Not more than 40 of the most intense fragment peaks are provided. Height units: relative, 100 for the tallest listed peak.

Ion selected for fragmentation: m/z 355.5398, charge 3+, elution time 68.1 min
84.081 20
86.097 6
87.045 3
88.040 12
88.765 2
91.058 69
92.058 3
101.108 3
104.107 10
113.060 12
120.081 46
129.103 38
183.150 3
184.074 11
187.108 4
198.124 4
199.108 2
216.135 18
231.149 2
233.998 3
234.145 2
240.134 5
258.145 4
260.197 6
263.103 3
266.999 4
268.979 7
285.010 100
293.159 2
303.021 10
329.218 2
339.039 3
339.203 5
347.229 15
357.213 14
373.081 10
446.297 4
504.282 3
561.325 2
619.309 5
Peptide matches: {"KEVFDVSKL": "confident, 99%"}
Mods: none; Cleavages seen: 6 of 8; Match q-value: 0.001; Protein's organism: Homo sapiens; Order not shown by the fragments: K1-E2, K8-L9
Annotated peaks:
  120.081 immonium F
  84.081 immonium K-NH3
  347.229 y3
  357.213 b3
  88.040 immonium D
  86.097 immonium L/I
  260.197 y2
  240.134 b2-H2O
  339.203 b3-H2O
  619.309 b5
  258.145 b2
  446.297 y4
  504.282 b4
  101.108 a1
  329.218 a3
  561.325 y5

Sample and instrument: Organism(s): Homo sapiens. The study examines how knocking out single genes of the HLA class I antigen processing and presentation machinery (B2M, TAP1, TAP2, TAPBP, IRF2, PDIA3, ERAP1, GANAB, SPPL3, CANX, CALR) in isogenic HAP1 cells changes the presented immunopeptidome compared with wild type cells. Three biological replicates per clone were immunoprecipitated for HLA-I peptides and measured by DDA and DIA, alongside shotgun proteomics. Conditions of this sample: strain: HAP1; material: cultured cells; extract: HLA class I immunopeptides (W6/32 immunoprecipitation). There was no protease digestion in this experiment. Measured on Q Exactive HF (HCD).